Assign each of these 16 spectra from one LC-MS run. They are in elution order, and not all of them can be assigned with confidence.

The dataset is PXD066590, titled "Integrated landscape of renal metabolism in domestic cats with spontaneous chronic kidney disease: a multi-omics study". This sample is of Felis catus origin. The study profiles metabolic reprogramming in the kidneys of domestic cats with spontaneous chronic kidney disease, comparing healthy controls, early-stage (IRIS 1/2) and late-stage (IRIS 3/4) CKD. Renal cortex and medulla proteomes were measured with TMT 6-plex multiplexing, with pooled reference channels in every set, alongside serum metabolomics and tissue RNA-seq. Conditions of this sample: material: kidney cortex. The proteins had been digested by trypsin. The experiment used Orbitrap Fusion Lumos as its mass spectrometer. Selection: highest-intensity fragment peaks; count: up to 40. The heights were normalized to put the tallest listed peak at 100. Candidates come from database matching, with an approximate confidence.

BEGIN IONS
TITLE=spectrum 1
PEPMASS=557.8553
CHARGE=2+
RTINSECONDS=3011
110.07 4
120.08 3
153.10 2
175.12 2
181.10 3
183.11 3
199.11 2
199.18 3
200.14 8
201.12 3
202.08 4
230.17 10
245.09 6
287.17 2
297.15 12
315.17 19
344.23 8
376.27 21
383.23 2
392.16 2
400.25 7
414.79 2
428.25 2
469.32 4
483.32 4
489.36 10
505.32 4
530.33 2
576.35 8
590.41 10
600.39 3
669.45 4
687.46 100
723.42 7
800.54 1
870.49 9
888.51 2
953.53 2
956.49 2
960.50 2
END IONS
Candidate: ISNIPTIK(tmt)
Probability correct: 99%
Peaks accounted for: PT-H2O internal at 181.10, b2-H2O at 183.11, PT internal at 199.11, b2 at 201.12, SN internal at 202.08, cleaved tag at 230.17, a3 at 287.17, b3-H2O at 297.15, b3 at 315.17, y4++ at 344.23, y1 at 376.27, a4 at 400.25, b4 at 428.25, y2 at 489.36, y3 at 590.41, y4-H2O at 669.45, y4 at 687.46, y5 at 800.54

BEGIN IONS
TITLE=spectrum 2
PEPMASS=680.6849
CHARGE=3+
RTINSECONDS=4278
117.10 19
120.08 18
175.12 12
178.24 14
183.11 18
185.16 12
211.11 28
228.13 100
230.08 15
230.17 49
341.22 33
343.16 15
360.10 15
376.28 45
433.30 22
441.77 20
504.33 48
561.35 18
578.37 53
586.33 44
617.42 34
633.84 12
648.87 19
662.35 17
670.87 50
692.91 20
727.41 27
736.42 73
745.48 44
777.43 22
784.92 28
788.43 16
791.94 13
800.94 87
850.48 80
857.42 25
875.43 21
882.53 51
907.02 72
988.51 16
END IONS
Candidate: LNDEDLGQC(cam)LHQIQK(tmt)
Probability correct: 99%
Peaks accounted for: b2-NH3 at 211.11, b2 at 228.13, cleaved tag at 230.17, b3 at 343.16, DED internal at 360.10, y1 at 376.28, y5++ at 441.77, y2 at 504.33, y3 at 617.42, y8-NH3++ at 633.84, y9-NH3++ at 662.35, y9++ at 670.87, y10++ at 727.41, y4 at 745.48, y11++ at 784.92, y5 at 882.53

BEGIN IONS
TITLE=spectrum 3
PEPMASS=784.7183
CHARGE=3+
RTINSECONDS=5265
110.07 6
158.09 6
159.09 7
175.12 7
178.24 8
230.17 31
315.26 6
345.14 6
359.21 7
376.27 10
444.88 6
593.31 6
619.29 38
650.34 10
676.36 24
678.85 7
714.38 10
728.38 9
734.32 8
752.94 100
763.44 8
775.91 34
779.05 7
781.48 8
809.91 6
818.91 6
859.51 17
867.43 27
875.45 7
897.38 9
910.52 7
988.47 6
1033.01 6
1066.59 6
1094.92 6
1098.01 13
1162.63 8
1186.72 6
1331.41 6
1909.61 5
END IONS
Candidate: (tmt)-ELGLREENEGVYN(deam)GSWGGR
Probability correct: 90%
Peaks accounted for: y1-NH3 at 158.09, imm. W at 159.09, y1 at 175.12, cleaved tag at 230.17, b1 at 359.21, y6 at 619.29, b9++ at 650.34, b10++ at 678.85, b11++ at 728.38, y7 at 734.32, precursor-NH3+++ at 779.05, b5-NH3 at 781.48, b12++ at 809.91, b13++ at 867.43, y8 at 897.38, b6-NH3 at 910.52, y18-H2O++ at 988.47

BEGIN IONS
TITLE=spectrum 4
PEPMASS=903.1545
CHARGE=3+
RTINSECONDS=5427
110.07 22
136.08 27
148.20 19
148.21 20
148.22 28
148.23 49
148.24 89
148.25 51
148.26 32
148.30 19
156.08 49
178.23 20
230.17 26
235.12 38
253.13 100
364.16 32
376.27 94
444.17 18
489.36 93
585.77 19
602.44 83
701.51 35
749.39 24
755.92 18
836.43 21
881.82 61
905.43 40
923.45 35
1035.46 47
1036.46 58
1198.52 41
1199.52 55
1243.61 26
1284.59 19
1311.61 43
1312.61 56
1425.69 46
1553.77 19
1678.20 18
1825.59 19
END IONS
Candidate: LQEQHLSSPQASQSLDQEVLLK(tmt)
Probability correct: 90%
Peaks accounted for: imm. H at 110.07, cleaved tag at 230.17, y1 at 376.27, y2 at 489.36, y3 at 602.44, y4 at 701.51, b6 at 749.39, b7 at 836.43, b8 at 923.45

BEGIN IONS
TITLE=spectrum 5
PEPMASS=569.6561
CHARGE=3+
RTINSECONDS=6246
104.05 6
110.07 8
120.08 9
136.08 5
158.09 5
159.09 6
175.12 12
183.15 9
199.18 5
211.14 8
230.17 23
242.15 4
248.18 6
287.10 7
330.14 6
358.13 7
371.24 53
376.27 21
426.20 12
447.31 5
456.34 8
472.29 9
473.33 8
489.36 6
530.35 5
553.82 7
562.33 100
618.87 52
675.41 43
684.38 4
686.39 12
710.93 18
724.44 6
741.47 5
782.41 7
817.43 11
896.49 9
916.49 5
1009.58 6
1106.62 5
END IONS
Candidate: GDNALLPIGDLRPVTR
Probability correct: 90%
Peaks accounted for: y1-NH3 at 158.09, y1 at 175.12, LP-CO internal at 183.15, LP internal at 211.14, b3 at 287.10, a4 at 330.14, b4 at 358.13, y6++ at 371.24, y4 at 472.29, y10-NH3++ at 553.82, y10++ at 562.33, y11++ at 618.87, y12++ at 675.41, y13++ at 710.93, y6-NH3 at 724.44, y6 at 741.47, y8-NH3 at 896.49, y9-NH3 at 1009.58, y10-NH3 at 1106.62

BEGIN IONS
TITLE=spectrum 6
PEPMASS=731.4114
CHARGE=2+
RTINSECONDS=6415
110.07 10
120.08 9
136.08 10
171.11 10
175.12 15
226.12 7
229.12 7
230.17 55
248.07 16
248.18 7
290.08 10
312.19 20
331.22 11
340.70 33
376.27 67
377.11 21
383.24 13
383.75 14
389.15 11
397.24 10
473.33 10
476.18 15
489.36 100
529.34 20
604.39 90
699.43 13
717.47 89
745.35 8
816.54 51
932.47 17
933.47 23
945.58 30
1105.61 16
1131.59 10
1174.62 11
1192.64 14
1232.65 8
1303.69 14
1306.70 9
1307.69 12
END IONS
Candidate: LGVSC(cam)EVIDLK(tmt)
Probability correct: 99%
Peaks accounted for: b2 at 171.11, EV internal at 229.12, cleaved tag at 230.17, SC(cam) internal at 248.07, C(cam)E internal at 290.08, y1 at 376.27, SC(cam)E internal at 377.11, C(cam)EV internal at 389.15, VSC(cam)E internal at 476.18, y2 at 489.36, y3 at 604.39, y4 at 717.47, b7 at 745.35, y5 at 816.54, y6 at 945.58, y7 at 1105.61, y8 at 1192.64

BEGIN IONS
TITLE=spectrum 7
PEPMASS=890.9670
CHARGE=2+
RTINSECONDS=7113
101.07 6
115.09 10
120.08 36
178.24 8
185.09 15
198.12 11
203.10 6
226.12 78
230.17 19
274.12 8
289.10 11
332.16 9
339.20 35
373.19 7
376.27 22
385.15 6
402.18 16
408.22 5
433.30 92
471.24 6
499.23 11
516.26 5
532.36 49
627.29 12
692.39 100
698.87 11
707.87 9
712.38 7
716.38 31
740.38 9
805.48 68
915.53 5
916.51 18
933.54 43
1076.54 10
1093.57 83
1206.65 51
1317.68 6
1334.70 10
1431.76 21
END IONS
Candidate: TTFPQLC(cam)QLC(cam)VGK(tmt)
Probability correct: 99%
Peaks accounted for: imm. Q at 101.07, imm. F at 120.08, b2-H2O at 185.09, PQ-CO internal at 198.12, b2 at 203.10, PQ internal at 226.12, cleaved tag at 230.17, LC(cam) internal at 274.12, C(cam)Q internal at 289.10, b3-H2O at 332.16, PQL internal at 339.20, FPQ internal at 373.19, y1 at 376.27, QLC(cam) internal at 402.18, y2 at 433.30, PQLC(cam) internal at 499.23, y3 at 532.36, PQLC(cam)Q internal at 627.29, y4 at 692.39, y10-NH3++ at 707.87, y10++ at 716.38, PQLC(cam)QL internal at 740.38, y5 at 805.48, y6-NH3 at 916.51, y6 at 933.54, y7-NH3 at 1076.54, y7 at 1093.57, y8 at 1206.65, y9-NH3 at 1317.68, y9 at 1334.70, y10 at 1431.76

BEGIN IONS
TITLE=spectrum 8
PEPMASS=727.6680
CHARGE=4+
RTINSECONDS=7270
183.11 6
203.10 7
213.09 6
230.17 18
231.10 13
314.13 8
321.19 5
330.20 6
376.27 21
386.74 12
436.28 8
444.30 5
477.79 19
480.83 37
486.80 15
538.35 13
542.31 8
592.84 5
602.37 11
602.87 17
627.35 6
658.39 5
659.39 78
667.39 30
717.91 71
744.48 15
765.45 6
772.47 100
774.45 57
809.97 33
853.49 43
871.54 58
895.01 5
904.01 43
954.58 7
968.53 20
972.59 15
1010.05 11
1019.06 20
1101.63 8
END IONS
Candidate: (tmt)-TARSTK(tmt)TGTAYTFFTPNNIK(tmt) selected as M+1
Probability correct: 55%
Peaks accounted for: cleaved tag at 230.17, y1 at 376.27, b7++ at 602.87

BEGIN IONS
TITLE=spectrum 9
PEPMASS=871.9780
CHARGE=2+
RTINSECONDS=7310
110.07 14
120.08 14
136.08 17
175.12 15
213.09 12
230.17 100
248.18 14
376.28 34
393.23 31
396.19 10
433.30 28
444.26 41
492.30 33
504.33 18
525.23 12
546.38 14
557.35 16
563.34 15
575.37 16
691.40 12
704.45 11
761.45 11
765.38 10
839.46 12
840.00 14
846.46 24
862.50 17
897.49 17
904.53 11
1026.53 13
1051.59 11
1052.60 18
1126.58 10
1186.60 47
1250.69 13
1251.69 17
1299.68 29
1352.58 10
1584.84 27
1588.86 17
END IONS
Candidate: (tmt)-VDLPQDQ(deam)LTAVTGR
Probability correct: 80%
Peaks accounted for: y1 at 175.12, cleaved tag at 230.17, b2 at 444.26, b3 at 557.35, y8 at 846.46, b6 at 897.49, b7 at 1026.53, y11 at 1186.60, y12 at 1299.68

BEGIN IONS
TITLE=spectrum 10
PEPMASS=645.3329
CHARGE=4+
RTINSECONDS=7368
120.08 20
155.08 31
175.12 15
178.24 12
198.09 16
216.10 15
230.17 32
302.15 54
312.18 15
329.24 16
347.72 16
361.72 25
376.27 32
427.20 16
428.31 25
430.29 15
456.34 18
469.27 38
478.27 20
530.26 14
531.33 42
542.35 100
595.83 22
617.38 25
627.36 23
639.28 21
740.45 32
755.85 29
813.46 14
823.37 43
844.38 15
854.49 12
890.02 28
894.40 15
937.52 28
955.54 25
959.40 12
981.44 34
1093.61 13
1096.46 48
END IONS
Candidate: (tmt)-VVNPTNTIPGFLN(deam)SAPSPDDRH
Probability correct: 98%
Peaks accounted for: imm. F at 120.08, PG internal at 155.08, TN-H2O internal at 198.09, TN internal at 216.10, cleaved tag at 230.17, PGF internal at 302.15, y2 at 312.18, b1 at 329.24, y3 at 427.20, b2 at 428.31, PGFLN(deam) internal at 530.26, b3 at 542.35, y5 at 639.28, b5 at 740.45, y14++ at 755.85, y7 at 823.37, b6 at 854.49, y8 at 894.40, b7-H2O at 937.52, b7 at 955.54, y9 at 981.44, y10 at 1096.46

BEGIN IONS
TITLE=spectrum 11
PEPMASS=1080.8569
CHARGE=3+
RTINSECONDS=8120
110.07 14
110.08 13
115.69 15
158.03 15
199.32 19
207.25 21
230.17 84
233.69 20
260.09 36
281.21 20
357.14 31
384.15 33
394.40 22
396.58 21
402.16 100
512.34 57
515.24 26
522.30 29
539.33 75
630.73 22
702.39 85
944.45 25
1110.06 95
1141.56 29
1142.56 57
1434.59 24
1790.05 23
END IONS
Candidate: SGDAAIVDMVPGK(tmt)PM(ox)C(cam)VESFSDYPPLGR
Probability correct: 50%
Competing matches: SGDAAIVDMVP(ox)GK(tmt)PMC(cam)VESFSDYPPLGR 5%
Peaks accounted for under the best match: cleaved tag at 230.17, b3 at 260.09, b5-H2O at 384.15, b5 at 402.16, PGK(tmt) internal at 512.34, b6 at 515.24, y5-NH3 at 522.30, y5 at 539.33, y6 at 702.39, y18++ at 1141.56

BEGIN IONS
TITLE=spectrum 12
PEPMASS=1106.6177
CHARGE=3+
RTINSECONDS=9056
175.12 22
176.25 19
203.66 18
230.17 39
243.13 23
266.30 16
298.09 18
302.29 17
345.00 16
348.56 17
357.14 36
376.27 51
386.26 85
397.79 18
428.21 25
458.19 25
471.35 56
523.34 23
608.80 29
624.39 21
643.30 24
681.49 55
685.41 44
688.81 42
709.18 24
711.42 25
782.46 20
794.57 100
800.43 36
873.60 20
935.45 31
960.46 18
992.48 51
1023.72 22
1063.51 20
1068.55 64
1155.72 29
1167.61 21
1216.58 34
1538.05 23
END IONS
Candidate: IK(tmt)PLLPYTPGSDVAGVIEAVGDNASTFK(tmt)
Probability correct: 90%
Peaks accounted for: cleaved tag at 230.17, PGSD internal at 357.14, y1 at 376.27, b5++ at 397.79, b2 at 471.35, y2 at 523.34, y3 at 624.39, b4 at 681.49, y4 at 711.42, y5 at 782.46, b5 at 794.57, b6-H2O at 873.60, y8 at 1068.55, b8 at 1155.72, y9 at 1167.61

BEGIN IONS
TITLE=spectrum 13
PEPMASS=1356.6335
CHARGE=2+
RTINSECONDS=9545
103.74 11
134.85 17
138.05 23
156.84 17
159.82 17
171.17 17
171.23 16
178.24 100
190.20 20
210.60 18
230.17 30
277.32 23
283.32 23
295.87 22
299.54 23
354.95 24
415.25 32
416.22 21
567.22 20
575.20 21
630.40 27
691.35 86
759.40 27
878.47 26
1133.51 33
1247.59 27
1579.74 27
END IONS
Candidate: (tmt)-GQWGTVC(cam)DNLWDLMDASVVC(cam)R selected as M+1
Probability correct: 90%
Peaks accounted for: cleaved tag at 230.17, b2 at 415.25, y6 at 691.35, b5 at 759.40, b8 at 1133.51, b9 at 1247.59

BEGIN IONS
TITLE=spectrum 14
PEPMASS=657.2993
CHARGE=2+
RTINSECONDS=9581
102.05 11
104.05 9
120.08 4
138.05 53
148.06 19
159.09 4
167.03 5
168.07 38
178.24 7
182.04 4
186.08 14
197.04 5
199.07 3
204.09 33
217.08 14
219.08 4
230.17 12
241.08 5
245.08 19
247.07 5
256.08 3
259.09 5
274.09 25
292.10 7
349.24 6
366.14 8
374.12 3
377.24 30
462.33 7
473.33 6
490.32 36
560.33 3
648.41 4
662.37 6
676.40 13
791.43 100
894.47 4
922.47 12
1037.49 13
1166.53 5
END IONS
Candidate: (tmt)-FIWDMN(deam)EE
Probability correct: 99%
Peaks accounted for: imm. E at 102.05, imm. M at 104.05, imm. F at 120.08, y1 at 148.06, imm. W at 159.09, N(deam)E-CO internal at 217.08, DM-CO internal at 219.08, cleaved tag at 230.17, N(deam)E internal at 245.08, DM internal at 247.07, y2-H2O at 259.09, a1 at 349.24, y3-H2O at 374.12, b1 at 377.24, a2 at 462.33, b2 at 490.32, a3 at 648.41, b3 at 676.40, b4 at 791.43, a5 at 894.47, b5 at 922.47, b6 at 1037.49, b7 at 1166.53

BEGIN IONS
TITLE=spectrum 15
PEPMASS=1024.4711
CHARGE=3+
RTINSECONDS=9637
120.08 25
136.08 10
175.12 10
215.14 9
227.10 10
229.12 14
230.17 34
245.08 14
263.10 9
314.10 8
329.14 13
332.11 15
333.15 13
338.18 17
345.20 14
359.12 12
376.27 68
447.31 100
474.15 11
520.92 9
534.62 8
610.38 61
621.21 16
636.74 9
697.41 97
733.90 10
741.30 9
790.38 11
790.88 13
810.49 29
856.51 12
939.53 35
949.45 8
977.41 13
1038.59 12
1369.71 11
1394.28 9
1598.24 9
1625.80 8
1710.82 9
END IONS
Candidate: FDENDVITC(cam)FANFESDEVELSYAK(tmt)
Probability correct: 90%
Peaks accounted for: imm. F at 120.08, imm. Y at 136.08, IT internal at 215.14, EV internal at 229.12, cleaved tag at 230.17, DE internal at 245.08, b2 at 263.10, ESD-H2O internal at 314.10, NDV internal at 329.14, ESD internal at 332.11, FAN internal at 333.15, DEN internal at 359.12, y1 at 376.27, y2 at 447.31, DEND internal at 474.15, y3 at 610.38, b5 at 621.21, y4 at 697.41, y5 at 810.49, y6 at 939.53, y7 at 1038.59, y10 at 1369.71

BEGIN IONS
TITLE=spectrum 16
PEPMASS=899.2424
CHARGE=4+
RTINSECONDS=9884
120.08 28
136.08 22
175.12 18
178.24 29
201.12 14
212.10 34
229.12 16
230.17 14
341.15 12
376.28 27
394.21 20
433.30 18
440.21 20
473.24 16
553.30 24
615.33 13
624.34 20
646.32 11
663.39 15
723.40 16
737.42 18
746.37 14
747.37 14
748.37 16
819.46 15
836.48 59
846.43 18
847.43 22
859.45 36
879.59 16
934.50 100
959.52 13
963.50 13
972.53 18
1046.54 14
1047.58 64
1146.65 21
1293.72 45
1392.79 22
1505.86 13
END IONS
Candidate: LPENVIAVPNLSEAVQDADLLVFVIPHQFIHR
Probability correct: 90%
Peaks accounted for: imm. F at 120.08, y1 at 175.12, LS internal at 201.12, PN internal at 212.10, DL internal at 229.12, PEN internal at 341.15, PENV internal at 440.21, b5 at 553.30, PENVIA internal at 624.34, b7 at 737.42, b8-NH3 at 819.46, b8 at 836.48, y7 at 934.50, b10 at 1047.58, y9 at 1146.65, y10 at 1293.72, y11 at 1392.79, y12 at 1505.86